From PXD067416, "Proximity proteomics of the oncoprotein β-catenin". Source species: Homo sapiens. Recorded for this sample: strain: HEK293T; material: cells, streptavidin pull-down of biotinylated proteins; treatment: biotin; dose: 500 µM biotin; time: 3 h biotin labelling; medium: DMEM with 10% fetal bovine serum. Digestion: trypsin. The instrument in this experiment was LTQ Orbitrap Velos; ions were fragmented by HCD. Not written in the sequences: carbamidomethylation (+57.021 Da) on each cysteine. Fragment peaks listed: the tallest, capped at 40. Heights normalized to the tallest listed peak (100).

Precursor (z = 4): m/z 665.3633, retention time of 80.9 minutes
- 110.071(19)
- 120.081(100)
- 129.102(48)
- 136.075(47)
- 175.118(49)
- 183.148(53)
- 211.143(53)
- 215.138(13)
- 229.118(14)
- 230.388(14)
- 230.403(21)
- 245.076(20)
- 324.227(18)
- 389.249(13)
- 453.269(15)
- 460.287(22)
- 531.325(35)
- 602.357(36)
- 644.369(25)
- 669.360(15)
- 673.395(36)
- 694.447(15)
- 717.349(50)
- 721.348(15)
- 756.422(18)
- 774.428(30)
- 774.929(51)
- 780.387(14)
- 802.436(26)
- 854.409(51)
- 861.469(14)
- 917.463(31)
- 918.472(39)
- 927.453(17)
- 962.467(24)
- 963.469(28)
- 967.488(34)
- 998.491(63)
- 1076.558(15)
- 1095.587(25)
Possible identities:
- TGTGKTFSFAIPLIEKLHGELQDR, 90%
PTMs: none | Formula: C120H192N32O36 | Precursor error: +2.4 ppm | Bonds covered: 10 of 23 | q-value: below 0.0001 | From protein: Nucleolar RNA helicase 2 (DDX21, Q9NR30) | Residues: 232-255 | Measured neutral mass: 2657.424 Da
What each peak is: 110.071 [H immonium]; 120.081 [F immonium]; 175.118 [y1]; 324.227 [internal IPL]; 453.269 [internal PLIE]; 669.360 [y11 2+]; 694.447 [internal PLIEKL]; 717.349 [y6]; 774.428 [y13 2+]; 774.929 [y13 2+ 13C]; 780.387 [b8]; 854.409 [y7]; 927.453 [b9]; 967.488 [y8]; 998.491 [b10]; 1095.587 [y9]